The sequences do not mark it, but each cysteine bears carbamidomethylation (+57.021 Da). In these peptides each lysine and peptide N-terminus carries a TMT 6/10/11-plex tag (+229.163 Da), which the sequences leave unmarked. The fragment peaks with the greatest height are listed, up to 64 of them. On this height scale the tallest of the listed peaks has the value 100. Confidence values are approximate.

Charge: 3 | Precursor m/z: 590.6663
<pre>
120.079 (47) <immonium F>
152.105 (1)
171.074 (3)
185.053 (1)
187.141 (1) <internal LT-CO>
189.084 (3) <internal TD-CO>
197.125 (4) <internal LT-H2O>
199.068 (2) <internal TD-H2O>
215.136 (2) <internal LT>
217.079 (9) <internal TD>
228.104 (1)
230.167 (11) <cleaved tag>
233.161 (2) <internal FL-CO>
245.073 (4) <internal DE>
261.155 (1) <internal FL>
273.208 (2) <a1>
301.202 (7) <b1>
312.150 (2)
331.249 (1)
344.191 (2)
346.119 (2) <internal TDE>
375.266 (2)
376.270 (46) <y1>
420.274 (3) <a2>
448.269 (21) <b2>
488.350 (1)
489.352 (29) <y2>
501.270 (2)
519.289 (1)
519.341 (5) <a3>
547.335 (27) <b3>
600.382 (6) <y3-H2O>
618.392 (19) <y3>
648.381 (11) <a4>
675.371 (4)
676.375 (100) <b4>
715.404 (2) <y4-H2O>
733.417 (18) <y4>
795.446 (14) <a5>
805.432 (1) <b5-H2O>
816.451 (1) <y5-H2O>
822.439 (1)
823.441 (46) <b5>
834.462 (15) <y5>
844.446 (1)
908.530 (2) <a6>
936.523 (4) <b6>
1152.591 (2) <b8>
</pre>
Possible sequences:
1. AFVEFLTDEIK - confident, 99%
PTMs: only the fixed ones
Elemental formula: C78[13C]8H134N14[15N]2O23
Monoisotopic mass: 1769.0017 Da
Precursor mass error: -13.9 ppm
Cleavages seen: 10 of 10
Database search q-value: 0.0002
Source protein: Complement component 1 Q subcomponent-binding protein, mitochondrial (C1qbp, O35658)
Residues whose order the peaks leave open: none

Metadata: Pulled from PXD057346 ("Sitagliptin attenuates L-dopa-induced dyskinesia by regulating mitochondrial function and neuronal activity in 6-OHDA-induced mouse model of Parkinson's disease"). Taxon: Mus musculus. The study tests whether sitagliptin, an antidiabetic drug, reduces L-dopa-induced dyskinesia in a mouse model of Parkinson's disease made by unilateral 6-OHDA lesion. Lesioned mice received L-dopa with vehicle or with sitagliptin for 11 days, and striatal proteomes were compared by TMT 11-plex labelling with high-pH fractionation. Conditions of this sample: run type: fraction series; material: striatum; mixed conditions: vehicle + L-dopa and sitagliptin + L-dopa; fraction: fraction 07. For digestion, trypsin was used. Instrument = Orbitrap Exploris 240; fragmentation = HCD.